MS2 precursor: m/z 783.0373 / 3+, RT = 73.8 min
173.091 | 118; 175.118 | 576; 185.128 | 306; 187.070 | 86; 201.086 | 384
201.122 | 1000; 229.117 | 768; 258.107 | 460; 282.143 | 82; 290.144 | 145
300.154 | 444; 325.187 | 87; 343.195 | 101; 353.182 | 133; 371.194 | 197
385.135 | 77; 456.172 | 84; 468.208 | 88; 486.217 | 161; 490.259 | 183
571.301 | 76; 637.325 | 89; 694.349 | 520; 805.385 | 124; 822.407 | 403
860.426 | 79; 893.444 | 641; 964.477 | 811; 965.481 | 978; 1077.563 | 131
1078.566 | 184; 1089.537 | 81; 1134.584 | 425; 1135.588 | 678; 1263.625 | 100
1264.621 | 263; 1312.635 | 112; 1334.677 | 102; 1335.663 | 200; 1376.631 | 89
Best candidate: ALEGTDAEAIESATQSLM[+15.9949]AASHK, probability 60%; else something else, probability 40%
Annotated peaks: b2 at 185.128, a4 at 343.195, b4-H2O at 353.182, b4 at 371.194, y8 at 860.426, y10 at 1089.537, y13-CH4SO at 1312.635, y13 at 1376.631
Another precursor seems to contribute: DIAEGLAAQGFTVDR (2+, m/z 781.89): y1 at 175.118, b2 at 229.117, y2 at 290.144, b3 at 300.154, b5 at 486.217, y4 at 490.259, y5 at 637.325, y6 at 694.349, y7 at 822.407, y8 at 893.444, y9 at 964.477, y10 at 1077.563, y11 at 1134.584, y12 at 1263.625

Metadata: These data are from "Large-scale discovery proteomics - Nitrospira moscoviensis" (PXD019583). The sample was prepared from Nitrospira moscoviensis. The sample: run type: fraction series; strain: M-1; genome: NZ_CP011801.1; material: cells; medium: NOB mineral salts medium with nitrite; setting: membrane bioreactor, steady state; extract: soluble protein fraction, high pH reversed-phase fractionated; fraction: high pH fraction 4. Cleaved with trypsin. Acquisition was done on Q Exactive.